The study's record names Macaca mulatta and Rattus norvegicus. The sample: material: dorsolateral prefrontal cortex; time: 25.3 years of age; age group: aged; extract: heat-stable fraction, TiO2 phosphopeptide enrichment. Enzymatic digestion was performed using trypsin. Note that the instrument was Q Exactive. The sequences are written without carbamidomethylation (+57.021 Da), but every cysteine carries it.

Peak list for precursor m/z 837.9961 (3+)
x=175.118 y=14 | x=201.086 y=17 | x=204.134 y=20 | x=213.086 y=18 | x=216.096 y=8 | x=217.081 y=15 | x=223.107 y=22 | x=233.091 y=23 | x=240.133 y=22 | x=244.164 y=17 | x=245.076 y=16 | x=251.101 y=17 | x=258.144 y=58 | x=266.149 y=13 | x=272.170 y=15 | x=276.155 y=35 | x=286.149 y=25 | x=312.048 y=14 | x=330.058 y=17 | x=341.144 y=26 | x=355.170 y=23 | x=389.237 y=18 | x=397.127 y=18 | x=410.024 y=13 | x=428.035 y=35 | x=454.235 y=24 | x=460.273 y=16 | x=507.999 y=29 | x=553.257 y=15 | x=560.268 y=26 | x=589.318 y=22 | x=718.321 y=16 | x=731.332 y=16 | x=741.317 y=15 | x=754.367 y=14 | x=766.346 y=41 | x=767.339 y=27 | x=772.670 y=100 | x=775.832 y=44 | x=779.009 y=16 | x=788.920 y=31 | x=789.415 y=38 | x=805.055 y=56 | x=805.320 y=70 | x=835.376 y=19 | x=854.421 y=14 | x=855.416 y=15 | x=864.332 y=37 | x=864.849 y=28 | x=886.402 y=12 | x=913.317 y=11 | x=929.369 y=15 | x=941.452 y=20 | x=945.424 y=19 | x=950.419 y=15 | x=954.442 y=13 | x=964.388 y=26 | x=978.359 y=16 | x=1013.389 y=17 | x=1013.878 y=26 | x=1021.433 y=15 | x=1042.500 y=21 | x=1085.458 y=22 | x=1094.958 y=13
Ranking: {"RES(+79.97)VAS(+79.97)GDDRAEEDMDEALEK": "toss-up", "RES(+79.97)VAS(+79.97)GDDRAEEDMDEAIEK": "toss-up"}
Precursor neutral mass: 2510.966 Da
Ions assigned, taking the likeliest candidate: 276.155 y2, 389.237 y3, 460.273 y4, 589.318 y5, 835.376 y7, 950.419 y8, 718.321 y12++, 775.832 y13++, 286.149 b2, 258.144 y2-H2O, 355.170 b3-H3PO4, 454.235 b4-H3PO4, 864.332 b8-H3PO4, 913.317 b16-H3PO4++, 1013.389 b18-H3PO4++, 805.320 parent-H3PO4+++